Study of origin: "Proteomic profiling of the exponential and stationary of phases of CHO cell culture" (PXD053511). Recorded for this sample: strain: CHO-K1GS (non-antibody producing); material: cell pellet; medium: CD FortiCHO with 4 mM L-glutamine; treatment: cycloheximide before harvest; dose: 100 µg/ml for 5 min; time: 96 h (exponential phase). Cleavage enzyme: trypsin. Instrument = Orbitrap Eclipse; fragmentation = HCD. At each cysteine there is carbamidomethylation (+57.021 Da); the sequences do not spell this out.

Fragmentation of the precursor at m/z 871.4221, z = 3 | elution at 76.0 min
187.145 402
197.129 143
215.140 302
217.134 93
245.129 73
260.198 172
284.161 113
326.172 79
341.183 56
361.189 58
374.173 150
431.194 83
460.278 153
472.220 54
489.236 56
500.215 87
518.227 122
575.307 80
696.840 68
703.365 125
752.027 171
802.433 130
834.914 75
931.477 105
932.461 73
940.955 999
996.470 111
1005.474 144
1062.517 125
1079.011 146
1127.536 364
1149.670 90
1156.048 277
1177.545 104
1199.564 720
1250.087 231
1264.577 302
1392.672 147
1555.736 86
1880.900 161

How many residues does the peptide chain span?
Peptide length = 23 residues.

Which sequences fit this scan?
ITSGPFEPDLYKSDMEVQDAELK, high

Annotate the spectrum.
187.145  a2+
197.129  b2-H2O+
215.140  b2+
217.134  int. PF-CO
245.129  int. PF
260.198  y2+
284.161  b3-H2O+
326.172  int. PDL
341.183  b4-H2O+
374.173  int. PFE
431.194  int. GPFE
460.278  y4+
489.236  int. PDLY
575.307  y5+
696.840  y12++
703.365  y6+
802.433  y7+
834.914  y14++
931.477  y8+
940.955  y16++
996.470  y17-H2O++
1005.474  y17++
1062.517  y9+
1079.011  y18++
1127.536  y19++
1156.048  y20++
1177.545  y10+
1199.564  y21++
1250.087  y22++
1264.577  y11+
1392.672  y12+
1555.736  y13+
1880.900  y16+